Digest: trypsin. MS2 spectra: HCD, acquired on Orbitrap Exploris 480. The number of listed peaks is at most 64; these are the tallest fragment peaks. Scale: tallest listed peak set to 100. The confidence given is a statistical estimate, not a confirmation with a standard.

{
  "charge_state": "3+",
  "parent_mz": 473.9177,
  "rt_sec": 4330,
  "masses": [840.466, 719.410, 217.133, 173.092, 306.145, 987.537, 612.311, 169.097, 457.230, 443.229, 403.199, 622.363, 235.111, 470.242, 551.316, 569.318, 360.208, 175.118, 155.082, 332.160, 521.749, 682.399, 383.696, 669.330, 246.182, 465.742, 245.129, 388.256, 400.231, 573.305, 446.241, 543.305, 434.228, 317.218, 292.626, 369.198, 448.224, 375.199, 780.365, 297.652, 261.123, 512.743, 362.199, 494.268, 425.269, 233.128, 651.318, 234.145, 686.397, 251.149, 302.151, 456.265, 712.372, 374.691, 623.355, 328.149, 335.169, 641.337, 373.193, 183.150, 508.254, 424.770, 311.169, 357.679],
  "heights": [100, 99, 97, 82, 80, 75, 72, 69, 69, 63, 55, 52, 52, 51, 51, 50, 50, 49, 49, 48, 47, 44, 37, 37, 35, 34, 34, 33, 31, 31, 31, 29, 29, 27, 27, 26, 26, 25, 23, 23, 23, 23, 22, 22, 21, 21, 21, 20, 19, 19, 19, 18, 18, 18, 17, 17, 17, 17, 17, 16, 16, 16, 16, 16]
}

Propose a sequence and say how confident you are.
TAYPFGTLVTHGR [very strong]

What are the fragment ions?
840.466 y8, 173.092 b2, 306.145 int(FGT), 987.537 y9, 403.199 int(PFGT), 470.242 y4, 569.318 y5, 175.118 y1, 155.082 b2-H2O, 332.160 int(AYP), 682.399 y6, 369.198 y3, 362.199 y10 3+, 494.268 y9 2+, 302.151 int(PFG)